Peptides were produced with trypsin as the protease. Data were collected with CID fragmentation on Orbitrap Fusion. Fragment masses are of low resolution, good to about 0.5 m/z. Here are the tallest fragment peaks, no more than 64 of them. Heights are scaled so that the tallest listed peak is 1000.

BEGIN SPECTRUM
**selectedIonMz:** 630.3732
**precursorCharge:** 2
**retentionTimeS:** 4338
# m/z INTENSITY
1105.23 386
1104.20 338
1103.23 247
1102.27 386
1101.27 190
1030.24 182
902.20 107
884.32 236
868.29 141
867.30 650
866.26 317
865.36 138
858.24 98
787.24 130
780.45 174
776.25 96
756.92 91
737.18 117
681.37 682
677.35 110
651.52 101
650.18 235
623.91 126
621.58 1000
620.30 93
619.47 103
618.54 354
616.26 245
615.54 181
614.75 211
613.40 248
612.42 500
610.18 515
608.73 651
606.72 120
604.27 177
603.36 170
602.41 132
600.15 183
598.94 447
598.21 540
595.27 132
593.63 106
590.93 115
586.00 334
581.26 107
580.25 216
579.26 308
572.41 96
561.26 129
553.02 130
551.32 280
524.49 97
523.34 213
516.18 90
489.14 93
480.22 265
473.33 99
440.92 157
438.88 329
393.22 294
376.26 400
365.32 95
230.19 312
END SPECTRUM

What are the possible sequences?
[TMT6plex]-YSVASFK[TMT6plex]
Probability: 99%

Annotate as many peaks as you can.
376.26,y1
393.22,b1
480.22,b2
523.34,y2
524.49,y2+i
551.32,a3
561.26,b3-H2O
579.26,b3
610.18,y3
621.58,parent-H2O^2
650.18,b4
681.37,y4
780.45,y5
867.30,y6
868.29,y6+i
884.32,b6